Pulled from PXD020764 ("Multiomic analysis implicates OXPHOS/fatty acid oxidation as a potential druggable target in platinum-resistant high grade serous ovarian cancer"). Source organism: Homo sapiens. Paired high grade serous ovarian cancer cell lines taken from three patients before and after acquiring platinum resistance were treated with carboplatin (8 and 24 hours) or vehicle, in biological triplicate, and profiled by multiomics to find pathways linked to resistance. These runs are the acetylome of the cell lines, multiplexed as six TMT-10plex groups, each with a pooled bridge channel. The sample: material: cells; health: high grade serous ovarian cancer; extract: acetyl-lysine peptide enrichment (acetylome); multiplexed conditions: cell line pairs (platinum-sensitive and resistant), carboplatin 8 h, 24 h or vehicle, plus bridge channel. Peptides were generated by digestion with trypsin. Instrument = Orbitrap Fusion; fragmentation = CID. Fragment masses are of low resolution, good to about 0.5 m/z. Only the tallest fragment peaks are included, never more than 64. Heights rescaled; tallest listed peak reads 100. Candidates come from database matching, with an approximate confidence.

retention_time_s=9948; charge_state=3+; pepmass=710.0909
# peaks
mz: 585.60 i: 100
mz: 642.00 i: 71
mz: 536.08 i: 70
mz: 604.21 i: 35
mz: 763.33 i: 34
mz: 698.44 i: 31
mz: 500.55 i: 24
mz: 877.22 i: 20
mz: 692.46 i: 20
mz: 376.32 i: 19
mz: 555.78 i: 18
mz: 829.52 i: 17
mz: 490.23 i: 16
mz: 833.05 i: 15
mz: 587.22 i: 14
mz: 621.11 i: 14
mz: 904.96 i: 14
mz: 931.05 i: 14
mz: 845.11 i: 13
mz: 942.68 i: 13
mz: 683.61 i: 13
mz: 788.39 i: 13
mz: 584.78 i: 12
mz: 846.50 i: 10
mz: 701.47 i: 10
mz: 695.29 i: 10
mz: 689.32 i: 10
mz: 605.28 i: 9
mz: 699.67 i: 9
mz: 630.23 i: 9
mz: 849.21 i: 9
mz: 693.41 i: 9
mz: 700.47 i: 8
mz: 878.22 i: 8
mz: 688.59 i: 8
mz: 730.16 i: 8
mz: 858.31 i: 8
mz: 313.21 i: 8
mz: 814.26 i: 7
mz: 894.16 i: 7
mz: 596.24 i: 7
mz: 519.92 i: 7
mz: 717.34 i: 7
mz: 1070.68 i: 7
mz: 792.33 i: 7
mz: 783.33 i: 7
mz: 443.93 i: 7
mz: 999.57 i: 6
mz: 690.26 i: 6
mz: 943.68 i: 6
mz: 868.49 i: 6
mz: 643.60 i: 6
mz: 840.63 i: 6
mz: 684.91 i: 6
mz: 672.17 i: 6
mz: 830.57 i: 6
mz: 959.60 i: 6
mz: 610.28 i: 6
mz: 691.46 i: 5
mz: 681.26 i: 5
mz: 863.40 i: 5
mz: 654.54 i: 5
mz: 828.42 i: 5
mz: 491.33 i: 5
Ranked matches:
#1 [+229.1629]-C[+57.0215]VGALVGLAVLELNNK[+229.1629] 99%
Chemical formula: C89[13C]8H168N22[15N]2O26S | Monoisotopic mass: 2127.2491 Da | Mass error: +0.8 ppm | Matched intensity: 51% | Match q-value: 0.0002 | Order taken from the database: C1-V6, G7-L8
Peak annotations:
y1: 376.32
y2: 490.23
y3: 604.21
y4: 717.34
y5: 846.50
y6: 959.60
b6: 829.52
b8: 999.57
b8++: 500.55
b9: 1070.68
b9++: 536.08
b10++: 585.60
b11++: 642.00
b13++: 763.33
b15++: 877.22
y5-H2O: 828.42
y3 M+1: 605.28
b6 M+1: 830.57